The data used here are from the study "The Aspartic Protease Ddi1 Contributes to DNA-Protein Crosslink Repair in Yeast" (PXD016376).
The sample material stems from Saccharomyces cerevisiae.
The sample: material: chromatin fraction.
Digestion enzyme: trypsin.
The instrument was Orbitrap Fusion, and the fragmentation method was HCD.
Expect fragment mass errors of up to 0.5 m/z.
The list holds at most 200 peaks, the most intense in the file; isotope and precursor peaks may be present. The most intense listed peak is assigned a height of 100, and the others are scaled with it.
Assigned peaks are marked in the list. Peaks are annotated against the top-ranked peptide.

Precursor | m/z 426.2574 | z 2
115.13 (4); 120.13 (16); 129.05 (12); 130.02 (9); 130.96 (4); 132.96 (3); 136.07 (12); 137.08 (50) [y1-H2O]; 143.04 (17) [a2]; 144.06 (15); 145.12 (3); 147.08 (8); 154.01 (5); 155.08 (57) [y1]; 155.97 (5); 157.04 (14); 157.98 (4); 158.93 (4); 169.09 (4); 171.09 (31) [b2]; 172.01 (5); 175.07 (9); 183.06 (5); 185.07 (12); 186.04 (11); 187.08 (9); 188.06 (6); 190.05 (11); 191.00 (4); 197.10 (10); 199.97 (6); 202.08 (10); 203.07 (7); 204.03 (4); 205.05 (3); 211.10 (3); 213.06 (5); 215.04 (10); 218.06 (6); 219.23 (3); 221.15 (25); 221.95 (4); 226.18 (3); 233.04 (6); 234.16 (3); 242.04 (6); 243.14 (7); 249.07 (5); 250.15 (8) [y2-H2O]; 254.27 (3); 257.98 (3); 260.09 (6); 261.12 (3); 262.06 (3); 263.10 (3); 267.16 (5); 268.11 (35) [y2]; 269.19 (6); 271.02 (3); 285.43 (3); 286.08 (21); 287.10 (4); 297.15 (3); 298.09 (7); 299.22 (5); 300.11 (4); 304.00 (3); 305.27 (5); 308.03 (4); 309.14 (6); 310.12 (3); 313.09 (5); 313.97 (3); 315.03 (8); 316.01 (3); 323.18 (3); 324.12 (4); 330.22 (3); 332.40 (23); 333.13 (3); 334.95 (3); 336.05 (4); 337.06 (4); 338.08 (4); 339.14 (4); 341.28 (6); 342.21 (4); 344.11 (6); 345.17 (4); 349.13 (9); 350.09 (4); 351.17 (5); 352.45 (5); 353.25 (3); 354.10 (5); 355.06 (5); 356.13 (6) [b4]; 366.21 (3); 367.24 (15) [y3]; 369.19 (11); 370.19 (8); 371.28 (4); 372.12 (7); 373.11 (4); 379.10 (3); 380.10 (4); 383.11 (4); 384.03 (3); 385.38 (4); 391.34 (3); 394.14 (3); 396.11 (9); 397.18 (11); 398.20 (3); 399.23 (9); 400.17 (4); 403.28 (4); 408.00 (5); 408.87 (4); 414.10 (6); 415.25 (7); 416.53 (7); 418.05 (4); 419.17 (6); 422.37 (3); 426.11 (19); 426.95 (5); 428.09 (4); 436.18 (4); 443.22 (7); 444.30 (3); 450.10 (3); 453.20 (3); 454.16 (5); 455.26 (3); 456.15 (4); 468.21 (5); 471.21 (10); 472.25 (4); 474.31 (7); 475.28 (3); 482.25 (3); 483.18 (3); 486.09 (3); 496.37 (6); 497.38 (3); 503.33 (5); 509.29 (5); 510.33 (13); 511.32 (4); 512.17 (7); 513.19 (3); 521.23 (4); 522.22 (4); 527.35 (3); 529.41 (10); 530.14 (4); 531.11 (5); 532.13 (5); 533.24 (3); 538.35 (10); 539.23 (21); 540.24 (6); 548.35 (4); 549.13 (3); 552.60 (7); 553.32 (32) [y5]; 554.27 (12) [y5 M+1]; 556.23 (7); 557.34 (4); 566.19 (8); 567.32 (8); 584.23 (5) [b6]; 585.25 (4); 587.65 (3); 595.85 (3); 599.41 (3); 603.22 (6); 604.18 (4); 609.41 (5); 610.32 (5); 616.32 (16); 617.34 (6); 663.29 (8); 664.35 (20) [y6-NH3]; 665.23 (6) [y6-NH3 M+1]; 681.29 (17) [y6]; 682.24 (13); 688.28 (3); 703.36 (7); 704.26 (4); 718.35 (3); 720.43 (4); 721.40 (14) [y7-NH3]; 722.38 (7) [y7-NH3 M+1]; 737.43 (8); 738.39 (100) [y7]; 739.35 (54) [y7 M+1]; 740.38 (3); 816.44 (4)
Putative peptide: LGQGEVIK[Label:13C(6)15N(2)] - 99%
Modifications: a heavy SILAC label on K8 | Calculated mass: 850.5004 Da | Matched intensity: 31% | Bonds covered: 7 of 7 | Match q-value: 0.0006 | Protein match: FK506-binding protein 4 (FPR4, Q06205) | Protein positions: 336-343 | Neutral mass: 850.500 Da | Order taken from the database: none